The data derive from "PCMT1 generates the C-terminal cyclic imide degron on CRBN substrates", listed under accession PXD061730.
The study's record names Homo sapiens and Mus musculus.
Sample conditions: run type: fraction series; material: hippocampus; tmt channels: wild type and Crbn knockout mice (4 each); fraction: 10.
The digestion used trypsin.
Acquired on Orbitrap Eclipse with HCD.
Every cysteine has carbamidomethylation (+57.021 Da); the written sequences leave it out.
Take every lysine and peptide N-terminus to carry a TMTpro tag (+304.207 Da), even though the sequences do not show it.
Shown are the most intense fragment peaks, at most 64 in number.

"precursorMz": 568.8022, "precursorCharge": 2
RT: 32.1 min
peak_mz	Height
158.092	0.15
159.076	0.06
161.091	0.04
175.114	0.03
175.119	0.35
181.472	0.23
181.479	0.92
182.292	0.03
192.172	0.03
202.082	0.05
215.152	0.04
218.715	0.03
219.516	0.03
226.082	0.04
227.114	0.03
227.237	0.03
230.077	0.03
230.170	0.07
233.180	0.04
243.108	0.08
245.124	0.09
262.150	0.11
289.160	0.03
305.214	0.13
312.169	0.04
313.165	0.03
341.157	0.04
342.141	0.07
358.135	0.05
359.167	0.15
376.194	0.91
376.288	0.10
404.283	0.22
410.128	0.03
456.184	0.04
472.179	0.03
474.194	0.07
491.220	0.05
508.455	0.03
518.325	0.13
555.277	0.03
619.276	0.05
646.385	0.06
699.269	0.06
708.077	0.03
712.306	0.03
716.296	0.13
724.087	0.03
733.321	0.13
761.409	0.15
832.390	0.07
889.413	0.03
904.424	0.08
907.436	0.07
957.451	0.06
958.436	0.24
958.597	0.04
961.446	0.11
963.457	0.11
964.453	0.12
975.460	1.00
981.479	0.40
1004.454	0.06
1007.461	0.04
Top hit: VNQDNSR
Assignment confidence: high, 99%
Close rivals: none close
Modified residues: only the fixed ones
Molecular formula: C39[13C]7H78N14[15N]2O17
Mass error: -0.7 ppm
Intensity explained: 39%
Bond coverage: 6 of 6
Protein match: U11/U12 small nuclear ribonucleoprotein 48 kDa protein (Snrnp48, Q9D361)
Neutral mass: 1135.590 Da
Residues the ladder does not order: none
Peaks accounted for:
  158.092 y1-NH3
  175.119 y1
  245.124 y2-NH3
  262.150 y2
  305.214 whole tag
  358.135 int(NQD)
  359.167 y3-NH3
  376.194 y3
  376.288 a1
  404.283 b1
  472.179 int(NQDN)
  474.194 y4-NH3
  491.220 y4
  518.325 b2
  619.276 y5
  646.385 b3
  716.296 y6-NH3
  733.321 y6
  761.409 b4